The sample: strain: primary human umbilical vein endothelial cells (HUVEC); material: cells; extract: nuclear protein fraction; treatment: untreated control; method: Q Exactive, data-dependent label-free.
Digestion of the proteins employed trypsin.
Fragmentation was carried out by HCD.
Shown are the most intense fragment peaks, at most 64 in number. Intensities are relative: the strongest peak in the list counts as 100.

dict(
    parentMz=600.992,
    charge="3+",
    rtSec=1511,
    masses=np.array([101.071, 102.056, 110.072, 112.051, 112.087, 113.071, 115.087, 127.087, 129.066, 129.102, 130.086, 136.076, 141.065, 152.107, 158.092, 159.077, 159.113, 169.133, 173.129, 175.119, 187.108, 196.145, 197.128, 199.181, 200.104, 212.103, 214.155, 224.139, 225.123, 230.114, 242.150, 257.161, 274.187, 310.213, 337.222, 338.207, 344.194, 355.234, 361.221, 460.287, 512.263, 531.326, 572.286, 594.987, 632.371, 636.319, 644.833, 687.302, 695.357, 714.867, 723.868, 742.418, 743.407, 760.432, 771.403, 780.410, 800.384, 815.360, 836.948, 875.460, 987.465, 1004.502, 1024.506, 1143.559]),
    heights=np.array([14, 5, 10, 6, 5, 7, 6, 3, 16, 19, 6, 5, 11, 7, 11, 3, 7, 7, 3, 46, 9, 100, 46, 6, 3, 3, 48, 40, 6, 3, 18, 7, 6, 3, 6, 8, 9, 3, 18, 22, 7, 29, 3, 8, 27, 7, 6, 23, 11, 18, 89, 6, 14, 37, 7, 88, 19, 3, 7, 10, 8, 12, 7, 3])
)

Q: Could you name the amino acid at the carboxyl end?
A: Arginine (R).

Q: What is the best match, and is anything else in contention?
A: QLIGTQREDQTAVSVR (high, 99%)

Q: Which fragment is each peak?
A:
| m/z | ion |
|---|---|
| 101.071 | a1 |
| 102.056 | Imm-E |
| 112.087 | Imm-R-17 |
| 141.065 | internal GT-18 |
| 158.092 | y1-17 |
| 159.077 | internal GT |
| 159.113 | internal VS-28 |
| 175.119 | y1 |
| 187.108 | internal VS |
| 212.103 | internal TQ-18 |
| 214.155 | a2 |
| 224.139 | b2-18 |
| 225.123 | b2-17 |
| 230.114 | internal TQ |
| 242.150 | b2 |
| 257.161 | y2-17 |
| 274.187 | y2 |
| 337.222 | b3-18 |
| 338.207 | b3-17 |
| 344.194 | y3-17 |
| 355.234 | b3 |
| 361.221 | y3 |
| 460.287 | y4 |
| 512.263 | b9-18(2+) |
| 531.326 | y5 |
| 572.286 | y10-17(2+) |
| 594.987 | prec-18(3+) |
| 632.371 | y6 |
| 636.319 | y11-17(2+) |
| 644.833 | y11(2+) |
| 695.357 | y12(2+) |
| 714.867 | y13-18(2+) |
| 723.868 | y13(2+) |
| 742.418 | y7-18 |
| 743.407 | y7-17 |
| 760.432 | y7 |
| 771.403 | y14-18(2+) |
| 780.410 | y14(2+) |
| 836.948 | y15(2+) |
| 875.460 | y8 |
| 1004.502 | y9 |
| 1024.506 | b9-17 |

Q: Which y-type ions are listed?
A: y1, y2, y3, y4, y5, y6, y7, y8, y9, y11, y12, y13, y14 and y15.